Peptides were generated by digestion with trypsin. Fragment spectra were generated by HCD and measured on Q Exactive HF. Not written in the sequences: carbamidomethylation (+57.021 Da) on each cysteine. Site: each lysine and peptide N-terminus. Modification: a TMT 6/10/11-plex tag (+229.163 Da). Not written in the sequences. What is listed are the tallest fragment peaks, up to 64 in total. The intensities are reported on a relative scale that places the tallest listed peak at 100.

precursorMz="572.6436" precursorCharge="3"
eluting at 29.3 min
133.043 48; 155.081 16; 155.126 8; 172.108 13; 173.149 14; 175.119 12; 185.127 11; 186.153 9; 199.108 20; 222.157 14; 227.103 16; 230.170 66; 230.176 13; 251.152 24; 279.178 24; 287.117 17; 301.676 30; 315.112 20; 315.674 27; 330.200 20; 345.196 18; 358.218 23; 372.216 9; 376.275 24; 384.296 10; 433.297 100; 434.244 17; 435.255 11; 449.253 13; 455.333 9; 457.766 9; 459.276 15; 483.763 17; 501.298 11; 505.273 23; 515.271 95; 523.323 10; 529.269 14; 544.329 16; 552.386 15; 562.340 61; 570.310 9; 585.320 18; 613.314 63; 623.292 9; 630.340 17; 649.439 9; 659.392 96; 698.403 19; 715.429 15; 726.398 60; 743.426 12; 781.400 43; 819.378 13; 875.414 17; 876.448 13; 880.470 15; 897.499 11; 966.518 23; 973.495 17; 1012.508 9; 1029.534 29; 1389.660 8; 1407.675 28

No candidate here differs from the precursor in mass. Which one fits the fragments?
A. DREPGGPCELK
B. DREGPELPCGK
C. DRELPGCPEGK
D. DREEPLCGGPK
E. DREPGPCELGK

C
The matched b and y ions number 6 for A, 7 for B, 17 for C, 6 for D and 7 for E.

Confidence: high
Interpreted peaks: {"y1": 376.28, "y2": 433.30, "y3": 562.34, "y4": 659.39, "y4^2": 330.20, "y6": 876.45, "y7": 973.50, "b1": 345.20, "b2": 501.30, "b2^2": 251.15, "b3": 630.34, "b3^2": 315.67, "b4": 743.43, "b4^2": 372.22, "b6": 897.50, "b6^2": 449.25, "b7^2": 529.27, "y3-H2O": 544.33, "b3-NH3": 613.31, "b4-NH3": 726.40, "b6-NH3": 880.47, "a4": 715.43, "internal PG": 155.08, "internal PE-CO": 199.11, "internal PE": 227.10, "internal PGC": 315.11, "imm. C(cam)": 133.04, "tag ion": 230.17}